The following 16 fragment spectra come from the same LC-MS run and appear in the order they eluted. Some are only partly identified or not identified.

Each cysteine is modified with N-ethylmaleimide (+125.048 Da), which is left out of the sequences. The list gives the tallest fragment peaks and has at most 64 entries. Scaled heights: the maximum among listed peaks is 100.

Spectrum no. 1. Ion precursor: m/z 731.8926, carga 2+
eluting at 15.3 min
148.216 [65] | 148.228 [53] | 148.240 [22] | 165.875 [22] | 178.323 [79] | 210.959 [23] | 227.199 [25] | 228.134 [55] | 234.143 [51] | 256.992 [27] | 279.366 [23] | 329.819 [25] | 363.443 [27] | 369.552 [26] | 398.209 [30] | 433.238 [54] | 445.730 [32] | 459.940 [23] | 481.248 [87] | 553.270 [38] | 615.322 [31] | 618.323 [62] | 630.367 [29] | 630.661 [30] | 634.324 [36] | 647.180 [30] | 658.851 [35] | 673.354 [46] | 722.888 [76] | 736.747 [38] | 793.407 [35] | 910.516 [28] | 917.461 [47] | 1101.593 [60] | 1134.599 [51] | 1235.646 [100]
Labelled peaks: 234.143 y2, 433.238 y4, 910.516 y8, 1134.599 y10, 1235.646 y11, 618.323 y11^2, 228.134 b2, 553.270 b5, 917.461 b8, 1101.593 b10, 615.322 b11^2, 658.851 b12^2, 673.354 y12-H2O^2, 398.209 b4-H2O, 634.324 b6-H2O, 722.888 precursor-H2O^2
Match: VQTSHVQHLAQSK
Confidence: very likely, 85%
Matched intensity: 53%
Precursor neutral mass: 1461.771 Da

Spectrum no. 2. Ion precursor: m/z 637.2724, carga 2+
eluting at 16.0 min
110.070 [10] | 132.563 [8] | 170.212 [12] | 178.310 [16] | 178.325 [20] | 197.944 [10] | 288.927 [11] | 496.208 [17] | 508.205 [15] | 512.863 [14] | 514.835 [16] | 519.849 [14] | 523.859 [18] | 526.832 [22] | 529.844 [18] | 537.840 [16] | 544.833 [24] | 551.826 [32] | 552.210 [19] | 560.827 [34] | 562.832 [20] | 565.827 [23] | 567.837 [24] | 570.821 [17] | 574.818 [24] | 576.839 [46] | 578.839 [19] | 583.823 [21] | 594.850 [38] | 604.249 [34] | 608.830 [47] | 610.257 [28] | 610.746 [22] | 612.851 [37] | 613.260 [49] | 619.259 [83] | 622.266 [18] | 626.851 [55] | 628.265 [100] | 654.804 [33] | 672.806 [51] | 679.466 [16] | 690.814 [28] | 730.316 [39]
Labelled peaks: none
Match: no peptide assigned
Precursor neutral mass: 1272.530 Da

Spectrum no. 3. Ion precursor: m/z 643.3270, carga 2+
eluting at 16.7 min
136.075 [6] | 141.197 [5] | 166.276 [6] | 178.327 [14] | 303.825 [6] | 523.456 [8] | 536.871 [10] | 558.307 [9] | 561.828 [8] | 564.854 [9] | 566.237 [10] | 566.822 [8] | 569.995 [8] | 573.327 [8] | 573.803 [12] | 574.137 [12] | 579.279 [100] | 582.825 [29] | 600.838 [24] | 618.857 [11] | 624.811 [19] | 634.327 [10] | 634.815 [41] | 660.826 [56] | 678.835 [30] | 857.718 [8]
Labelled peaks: none
Match: not identified
Precursor neutral mass: 1284.639 Da

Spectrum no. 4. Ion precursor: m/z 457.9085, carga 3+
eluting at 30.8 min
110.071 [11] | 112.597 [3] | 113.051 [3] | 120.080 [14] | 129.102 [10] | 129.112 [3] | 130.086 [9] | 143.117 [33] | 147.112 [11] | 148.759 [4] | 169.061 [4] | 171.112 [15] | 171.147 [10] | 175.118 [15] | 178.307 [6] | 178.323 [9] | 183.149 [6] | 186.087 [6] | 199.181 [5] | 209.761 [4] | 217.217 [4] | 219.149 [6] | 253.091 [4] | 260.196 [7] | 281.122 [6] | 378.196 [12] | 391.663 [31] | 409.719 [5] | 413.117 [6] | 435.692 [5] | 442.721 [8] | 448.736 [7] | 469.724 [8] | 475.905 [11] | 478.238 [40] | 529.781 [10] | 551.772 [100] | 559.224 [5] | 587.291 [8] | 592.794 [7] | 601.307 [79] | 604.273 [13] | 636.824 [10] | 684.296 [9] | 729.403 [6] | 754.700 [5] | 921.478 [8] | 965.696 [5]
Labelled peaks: 175.118 y1, 378.196 y6^2, 442.721 y7^2, 478.238 y8^2, 551.772 y9^2, 601.307 y10^2, 171.112 b2, 469.724 y8-NH3^2, 592.794 y10-NH3^2, 143.117 a2, 110.071 imm. H, 120.080 imm. F, 129.112 imm. R
Match: GLVFAEGETHRR
Confidence: very likely, 95%
Matched intensity: 57%
Precursor neutral mass: 1370.704 Da

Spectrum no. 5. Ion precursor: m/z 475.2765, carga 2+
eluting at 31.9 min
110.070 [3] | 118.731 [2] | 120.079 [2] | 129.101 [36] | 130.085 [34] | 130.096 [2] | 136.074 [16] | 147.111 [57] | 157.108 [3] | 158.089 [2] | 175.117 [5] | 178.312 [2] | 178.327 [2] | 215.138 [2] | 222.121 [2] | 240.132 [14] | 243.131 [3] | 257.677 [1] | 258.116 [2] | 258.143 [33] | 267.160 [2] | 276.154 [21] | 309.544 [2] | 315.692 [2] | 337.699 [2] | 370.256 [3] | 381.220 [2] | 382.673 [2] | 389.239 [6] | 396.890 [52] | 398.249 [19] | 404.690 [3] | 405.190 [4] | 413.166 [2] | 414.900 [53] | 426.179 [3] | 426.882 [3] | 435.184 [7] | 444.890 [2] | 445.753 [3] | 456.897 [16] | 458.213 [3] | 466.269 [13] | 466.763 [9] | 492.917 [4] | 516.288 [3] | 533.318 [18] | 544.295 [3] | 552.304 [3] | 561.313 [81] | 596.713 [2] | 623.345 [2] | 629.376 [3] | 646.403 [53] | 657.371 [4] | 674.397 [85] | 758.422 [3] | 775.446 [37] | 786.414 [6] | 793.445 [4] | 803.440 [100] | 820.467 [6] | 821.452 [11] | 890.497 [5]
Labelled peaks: 147.111 y1, 276.154 y2, 389.239 y3, 552.304 y4, 623.345 y5, 793.445 y7, 398.249 b4, 561.313 b5, 674.397 b6, 337.699 b6^2, 803.440 b7, 129.101 y1-H2O, 130.085 y1-NH3, 258.143 y2-H2O, 775.446 y7-H2O, 381.220 b4-NH3, 544.295 b5-NH3, 657.371 b6-NH3, 786.414 b7-NH3, 370.256 a4, 533.318 a5, 646.403 a6, 466.269 precursor-H2O^2, 466.763 precursor-NH3^2, 215.138 int. LE-CO, 243.131 int. LE, 136.074 imm. Y
Match: RGLAYLEK
Confidence: very likely, 95%
Matched intensity: 74%
Precursor neutral mass: 948.538 Da

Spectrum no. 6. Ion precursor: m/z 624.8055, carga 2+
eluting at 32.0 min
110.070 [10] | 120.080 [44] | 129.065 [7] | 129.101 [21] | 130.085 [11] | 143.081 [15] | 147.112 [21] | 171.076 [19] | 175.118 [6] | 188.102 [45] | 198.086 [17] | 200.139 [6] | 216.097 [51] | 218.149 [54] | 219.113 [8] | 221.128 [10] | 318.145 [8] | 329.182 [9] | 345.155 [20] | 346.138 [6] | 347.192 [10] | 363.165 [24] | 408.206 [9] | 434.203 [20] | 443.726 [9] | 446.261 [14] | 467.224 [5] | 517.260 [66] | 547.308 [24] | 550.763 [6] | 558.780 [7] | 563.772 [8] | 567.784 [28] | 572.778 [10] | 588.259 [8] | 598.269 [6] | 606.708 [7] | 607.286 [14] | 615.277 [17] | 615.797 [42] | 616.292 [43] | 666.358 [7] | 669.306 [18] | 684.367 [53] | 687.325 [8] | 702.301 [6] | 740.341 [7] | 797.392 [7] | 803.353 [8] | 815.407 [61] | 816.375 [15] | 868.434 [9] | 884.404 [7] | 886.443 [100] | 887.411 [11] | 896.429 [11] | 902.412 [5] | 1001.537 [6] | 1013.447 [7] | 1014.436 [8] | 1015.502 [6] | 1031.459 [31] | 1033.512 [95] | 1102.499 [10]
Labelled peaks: 147.112 y1, 218.149 y2, 347.192 y3, 446.261 y4, 547.308 y5, 684.367 y6, 815.407 y7, 408.206 y7^2, 886.443 y8, 443.726 y8^2, 1033.512 y9, 517.260 y9^2, 567.784 y10^2, 216.097 b2, 363.165 b3, 434.203 b4, 702.301 b6, 803.353 b7, 902.412 b8, 1031.459 b9, 1102.499 b10, 129.101 y1-H2O, 130.085 y1-NH3, 200.139 y2-H2O, 329.182 y3-H2O, 666.358 y6-H2O, 797.392 y7-H2O, 868.434 y8-H2O, 1015.502 y9-H2O, 558.780 y10-H2O^2, 198.086 b2-H2O, 345.155 b3-H2O, 346.138 b3-NH3, 884.404 b8-H2O, 1013.447 b9-H2O, 1014.436 b9-NH3, 188.102 a2, 615.797 precursor-H2O^2, 616.292 precursor-NH3^2, 219.113 int. FA, 467.224 int. HTVE, 110.070 imm. H, 120.080 imm. F
Match: NTFAMHTVEAK
Confidence: near certain, 99%
Matched intensity: 83%
Precursor neutral mass: 1247.596 Da

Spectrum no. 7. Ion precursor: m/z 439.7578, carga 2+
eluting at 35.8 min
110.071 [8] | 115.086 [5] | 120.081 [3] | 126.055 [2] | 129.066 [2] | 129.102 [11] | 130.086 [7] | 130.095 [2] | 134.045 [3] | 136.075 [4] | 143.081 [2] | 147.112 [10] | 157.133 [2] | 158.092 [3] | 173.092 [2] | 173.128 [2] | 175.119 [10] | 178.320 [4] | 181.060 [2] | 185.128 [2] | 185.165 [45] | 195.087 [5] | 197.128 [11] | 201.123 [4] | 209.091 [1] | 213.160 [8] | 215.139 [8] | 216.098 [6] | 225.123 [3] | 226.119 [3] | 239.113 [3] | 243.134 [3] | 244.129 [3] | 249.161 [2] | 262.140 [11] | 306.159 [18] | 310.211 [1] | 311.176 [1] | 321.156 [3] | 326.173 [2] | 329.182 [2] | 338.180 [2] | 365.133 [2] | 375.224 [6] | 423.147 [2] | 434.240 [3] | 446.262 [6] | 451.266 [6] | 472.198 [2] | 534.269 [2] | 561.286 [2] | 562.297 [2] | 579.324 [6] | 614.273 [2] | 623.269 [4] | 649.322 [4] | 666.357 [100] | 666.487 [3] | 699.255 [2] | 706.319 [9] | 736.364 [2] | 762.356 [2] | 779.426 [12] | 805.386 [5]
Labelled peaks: 175.119 y1, 338.180 y2, 451.266 y3, 579.324 y4, 666.357 y5, 213.160 b2, 158.092 y1-NH3, 321.156 y2-NH3, 434.240 y3-NH3, 562.297 y4-NH3, 185.165 a2, 173.128 int. IS-CO, 201.123 int. IS, 216.098 int. SQ, 329.182 int. ISQ, 136.075 imm. Y
Match: VISQLYR
Confidence: near certain, 98%
Matched intensity: 50%
Precursor neutral mass: 877.501 Da

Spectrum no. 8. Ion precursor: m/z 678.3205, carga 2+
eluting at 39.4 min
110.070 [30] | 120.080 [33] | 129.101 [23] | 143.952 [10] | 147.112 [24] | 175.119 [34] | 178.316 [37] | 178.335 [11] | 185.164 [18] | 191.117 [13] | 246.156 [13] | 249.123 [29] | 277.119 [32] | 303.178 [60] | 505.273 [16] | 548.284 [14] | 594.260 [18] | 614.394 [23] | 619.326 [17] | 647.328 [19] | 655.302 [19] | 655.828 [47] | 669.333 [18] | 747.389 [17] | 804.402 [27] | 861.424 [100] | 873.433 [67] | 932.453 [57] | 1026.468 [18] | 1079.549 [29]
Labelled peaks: 175.119 y1, 246.156 y2, 505.273 y5, 804.402 y9, 861.424 y10, 932.453 y11, 277.119 b2, 249.123 a2, 120.080 imm. F
Match: EFFAGGGNATGTAR
Confidence: near certain, 98%
Matched intensity: 39%
Source protein: Phosphoglycerate mutase (AAT19DRAFT_10898, A0A2S9ZYD9)
Precursor neutral mass: 1354.626 Da

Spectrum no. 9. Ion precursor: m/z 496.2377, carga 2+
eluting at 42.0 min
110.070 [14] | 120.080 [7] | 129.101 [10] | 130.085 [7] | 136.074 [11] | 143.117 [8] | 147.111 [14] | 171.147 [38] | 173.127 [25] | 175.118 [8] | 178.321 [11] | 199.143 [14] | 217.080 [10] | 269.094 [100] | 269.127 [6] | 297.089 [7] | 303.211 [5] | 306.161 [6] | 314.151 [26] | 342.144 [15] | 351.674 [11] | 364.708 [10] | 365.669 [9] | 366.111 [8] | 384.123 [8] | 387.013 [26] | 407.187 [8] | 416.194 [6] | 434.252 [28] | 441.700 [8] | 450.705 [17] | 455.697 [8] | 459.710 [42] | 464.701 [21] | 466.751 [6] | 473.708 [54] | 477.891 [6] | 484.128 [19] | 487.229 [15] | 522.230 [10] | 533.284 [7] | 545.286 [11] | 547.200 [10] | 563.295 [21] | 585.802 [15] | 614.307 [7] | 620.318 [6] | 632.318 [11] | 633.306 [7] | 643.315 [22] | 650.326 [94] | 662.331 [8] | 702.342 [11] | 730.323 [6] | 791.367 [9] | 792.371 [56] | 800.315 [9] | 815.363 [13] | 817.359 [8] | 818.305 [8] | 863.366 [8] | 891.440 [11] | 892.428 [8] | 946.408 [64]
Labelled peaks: 147.111 y1, 303.211 y2, 434.252 y3, 563.295 y4, 650.326 y5, 342.144 b2, 129.101 y1-H2O, 130.085 y1-NH3, 545.286 y4-H2O, 632.318 y5-H2O, 633.306 y5-NH3, 314.151 a2, 487.229 precursor-H2O^2
Match: CLSEMRK
Confidence: very likely, 85%
Matched intensity: 24%
Precursor neutral mass: 990.461 Da

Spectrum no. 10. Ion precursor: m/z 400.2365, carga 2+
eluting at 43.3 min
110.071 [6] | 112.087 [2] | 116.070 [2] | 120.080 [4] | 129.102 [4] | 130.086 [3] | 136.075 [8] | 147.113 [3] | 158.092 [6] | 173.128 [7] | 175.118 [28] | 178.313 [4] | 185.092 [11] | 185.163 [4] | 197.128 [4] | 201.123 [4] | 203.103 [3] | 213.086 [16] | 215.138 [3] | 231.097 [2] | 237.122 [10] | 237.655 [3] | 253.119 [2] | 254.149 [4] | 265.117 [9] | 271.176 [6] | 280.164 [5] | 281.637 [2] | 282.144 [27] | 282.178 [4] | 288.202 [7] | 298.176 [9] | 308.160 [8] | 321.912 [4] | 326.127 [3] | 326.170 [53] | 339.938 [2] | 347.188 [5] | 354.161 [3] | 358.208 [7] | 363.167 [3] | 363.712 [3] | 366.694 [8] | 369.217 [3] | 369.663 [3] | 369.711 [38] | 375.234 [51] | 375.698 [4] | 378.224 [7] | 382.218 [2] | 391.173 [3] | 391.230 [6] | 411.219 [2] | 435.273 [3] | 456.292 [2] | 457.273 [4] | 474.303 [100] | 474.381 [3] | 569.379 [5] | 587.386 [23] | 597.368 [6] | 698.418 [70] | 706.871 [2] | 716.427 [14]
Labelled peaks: 175.118 y1, 288.202 y2, 375.234 y3, 474.303 y4, 237.655 y4^2, 587.386 y5, 213.086 b2, 326.170 b3, 158.092 y1-NH3, 271.176 y2-NH3, 358.208 y3-NH3, 456.292 y4-H2O, 457.273 y4-NH3, 569.379 y5-H2O, 308.160 b3-H2O, 185.092 a2, 298.176 a3, 391.230 precursor-H2O^2, 173.128 int. SI-CO, 201.123 int. SI, 112.087 imm. R-NH3
Match: DPLVSIR
Confidence: very likely, 85%
Matched intensity: 54%
Source protein: RHTO0S16e03840g1_1 (RHTO0S_16e03840g, A0A061BFT9)
Precursor neutral mass: 798.458 Da

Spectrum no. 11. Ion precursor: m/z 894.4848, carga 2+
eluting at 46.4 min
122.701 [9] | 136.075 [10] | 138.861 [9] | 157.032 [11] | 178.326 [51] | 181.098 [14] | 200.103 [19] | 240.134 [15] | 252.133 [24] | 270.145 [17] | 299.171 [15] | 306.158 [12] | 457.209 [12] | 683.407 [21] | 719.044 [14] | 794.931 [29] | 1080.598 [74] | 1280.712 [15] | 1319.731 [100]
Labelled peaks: 683.407 y7, 1080.598 y12, 1319.731 y15, 794.931 y18^2, 200.103 b2, 240.134 int. APA, 252.133 int. PTA-H2O, 270.145 int. PTA
Match: AQPTAPAAPAASAPLPSAAK
Confidence: toss-up, 60%
Precursor neutral mass: 1786.955 Da

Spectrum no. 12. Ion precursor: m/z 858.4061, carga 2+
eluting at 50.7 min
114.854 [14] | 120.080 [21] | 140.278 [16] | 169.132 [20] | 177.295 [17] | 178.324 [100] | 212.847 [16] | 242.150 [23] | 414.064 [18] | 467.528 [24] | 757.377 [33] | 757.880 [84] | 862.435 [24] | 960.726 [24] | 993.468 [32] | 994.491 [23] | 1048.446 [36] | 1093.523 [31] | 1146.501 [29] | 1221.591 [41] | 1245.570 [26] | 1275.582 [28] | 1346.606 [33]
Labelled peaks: 1048.446 y8, 1275.582 y10, 1346.606 y11, 242.150 b2
Match: IQQAQVCENDMIAK
Confidence: very likely, 90%
Matched intensity: 17%
Precursor neutral mass: 1714.798 Da

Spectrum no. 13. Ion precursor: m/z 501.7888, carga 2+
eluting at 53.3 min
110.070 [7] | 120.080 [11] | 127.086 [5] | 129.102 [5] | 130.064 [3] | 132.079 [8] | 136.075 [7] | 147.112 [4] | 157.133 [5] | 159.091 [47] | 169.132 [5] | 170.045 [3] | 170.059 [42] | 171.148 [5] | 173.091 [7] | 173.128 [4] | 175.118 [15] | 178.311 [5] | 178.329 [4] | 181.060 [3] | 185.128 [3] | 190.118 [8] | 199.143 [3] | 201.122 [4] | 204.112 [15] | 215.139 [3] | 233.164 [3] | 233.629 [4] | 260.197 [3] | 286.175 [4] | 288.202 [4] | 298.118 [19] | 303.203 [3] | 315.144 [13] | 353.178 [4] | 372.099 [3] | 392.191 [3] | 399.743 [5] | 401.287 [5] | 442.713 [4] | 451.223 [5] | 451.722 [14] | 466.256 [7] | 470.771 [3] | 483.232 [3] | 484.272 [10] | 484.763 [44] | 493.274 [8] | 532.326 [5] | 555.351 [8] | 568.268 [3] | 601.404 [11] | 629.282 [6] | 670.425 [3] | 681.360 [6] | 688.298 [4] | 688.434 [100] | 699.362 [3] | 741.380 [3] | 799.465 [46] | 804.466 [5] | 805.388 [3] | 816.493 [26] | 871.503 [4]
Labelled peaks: 175.118 y1, 288.202 y2, 401.287 y3, 601.404 y5, 688.434 y6, 816.493 y7, 315.144 b2, 670.425 y6-H2O, 799.465 y7-NH3, 399.743 y7-H2O^2, 298.118 b2-NH3, 493.274 precursor-NH3^2, 173.128 int. TV-CO, 201.122 int. TV, 159.091 imm. W
Match: WQSTVLLR
Confidence: very likely, 95%
Matched intensity: 49%
Precursor neutral mass: 1001.563 Da

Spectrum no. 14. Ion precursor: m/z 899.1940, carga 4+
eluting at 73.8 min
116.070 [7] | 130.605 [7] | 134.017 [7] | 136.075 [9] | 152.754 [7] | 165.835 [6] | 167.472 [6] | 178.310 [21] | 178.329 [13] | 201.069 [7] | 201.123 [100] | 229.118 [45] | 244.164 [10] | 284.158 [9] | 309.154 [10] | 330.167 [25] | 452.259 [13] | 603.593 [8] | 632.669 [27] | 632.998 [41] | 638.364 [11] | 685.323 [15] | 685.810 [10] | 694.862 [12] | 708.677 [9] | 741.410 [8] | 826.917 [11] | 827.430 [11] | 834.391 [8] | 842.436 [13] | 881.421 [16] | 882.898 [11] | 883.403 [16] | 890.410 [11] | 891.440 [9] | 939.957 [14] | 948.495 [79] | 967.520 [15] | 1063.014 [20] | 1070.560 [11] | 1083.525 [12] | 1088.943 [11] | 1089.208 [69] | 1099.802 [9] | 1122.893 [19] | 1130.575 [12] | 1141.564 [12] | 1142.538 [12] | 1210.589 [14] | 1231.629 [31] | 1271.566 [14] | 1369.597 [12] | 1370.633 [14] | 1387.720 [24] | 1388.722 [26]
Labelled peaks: 244.164 y2, 452.259 y4, 638.364 y6, 967.520 y9, 1130.575 y10, 1231.629 y11, 1387.720 y13, 948.495 y18^2, 632.669 y18^3, 708.677 y19^3, 229.118 b2, 330.167 b3, 1070.560 b9, 842.436 y16-H2O^2, 891.440 y17-NH3^2, 201.123 a2, 309.154 int. PPN, 136.075 imm. Y, 632.998 y18^3 M+1, 1388.722 y13 M+1
Match: DITPNYRPLPSSECPPNSIGVTYDTLSVHAPK
Confidence: very likely, 90%
Matched intensity: 53%
Source protein: BY PROTMAP: gi|342321546|gb|EGU13479.1| D-amino-acid oxidase [Rhodotorula glutinis ATCC 204091] (FGENESH: predicted gene_8.264, A0A0K3CHW6)
Precursor neutral mass: 3592.747 Da

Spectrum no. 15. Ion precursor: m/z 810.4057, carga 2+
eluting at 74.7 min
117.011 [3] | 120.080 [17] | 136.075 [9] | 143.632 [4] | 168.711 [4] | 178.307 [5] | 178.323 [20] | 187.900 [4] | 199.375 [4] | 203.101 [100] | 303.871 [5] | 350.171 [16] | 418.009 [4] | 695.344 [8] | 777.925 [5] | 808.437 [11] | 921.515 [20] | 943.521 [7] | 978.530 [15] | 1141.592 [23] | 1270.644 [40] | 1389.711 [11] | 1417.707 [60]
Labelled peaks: none
Match: unidentified
Precursor neutral mass: 1618.797 Da

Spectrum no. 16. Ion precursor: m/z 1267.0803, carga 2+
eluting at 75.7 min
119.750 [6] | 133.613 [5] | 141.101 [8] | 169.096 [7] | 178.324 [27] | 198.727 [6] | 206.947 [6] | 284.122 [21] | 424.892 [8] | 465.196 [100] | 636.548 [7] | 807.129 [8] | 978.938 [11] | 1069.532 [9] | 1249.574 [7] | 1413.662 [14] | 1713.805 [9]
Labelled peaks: none
Match: unassigned
Precursor neutral mass: 2532.146 Da

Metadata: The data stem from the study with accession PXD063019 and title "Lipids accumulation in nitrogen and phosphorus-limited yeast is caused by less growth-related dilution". Species listed for the study: Yarrowia lipolytica and Rhodotorula toruloides. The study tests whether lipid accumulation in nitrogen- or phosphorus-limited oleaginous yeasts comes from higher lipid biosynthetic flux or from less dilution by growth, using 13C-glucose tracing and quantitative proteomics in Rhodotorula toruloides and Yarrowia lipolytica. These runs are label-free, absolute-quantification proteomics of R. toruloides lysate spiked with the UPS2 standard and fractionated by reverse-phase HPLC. Sample conditions: strain: IFO0880; material: cells; method: label-free data-dependent acquisition, Orbitrap Fusion Lumos. The digestion used trypsin. Fragmentation mode: HCD.